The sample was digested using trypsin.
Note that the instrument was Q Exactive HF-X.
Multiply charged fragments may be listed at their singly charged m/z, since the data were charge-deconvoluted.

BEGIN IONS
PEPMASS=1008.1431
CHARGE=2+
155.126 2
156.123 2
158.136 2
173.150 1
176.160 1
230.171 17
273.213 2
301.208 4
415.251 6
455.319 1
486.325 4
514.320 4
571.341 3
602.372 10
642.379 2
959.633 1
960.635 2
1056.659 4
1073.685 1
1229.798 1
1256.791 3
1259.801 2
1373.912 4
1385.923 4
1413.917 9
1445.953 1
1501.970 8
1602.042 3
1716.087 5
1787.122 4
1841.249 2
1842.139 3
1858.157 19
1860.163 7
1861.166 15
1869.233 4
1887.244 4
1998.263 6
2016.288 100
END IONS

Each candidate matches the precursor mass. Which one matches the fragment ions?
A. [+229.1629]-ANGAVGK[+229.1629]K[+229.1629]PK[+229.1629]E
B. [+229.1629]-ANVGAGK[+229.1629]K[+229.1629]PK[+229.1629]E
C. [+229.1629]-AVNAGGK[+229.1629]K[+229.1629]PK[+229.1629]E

B
Matches among the b and y ions: 8 for A, 11 for B and 9 for C.

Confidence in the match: near certain, 99%
Fragment ions:
cleaved tag	230.171
y3	602.372
b8	1413.917
y8	1501.970
b2	415.251
a3	486.325
y6	1373.912
b3	514.320
a8	1385.923
b7	1056.659
b1	301.208
b4	571.341
a1	273.213
b5	642.379
y4	959.633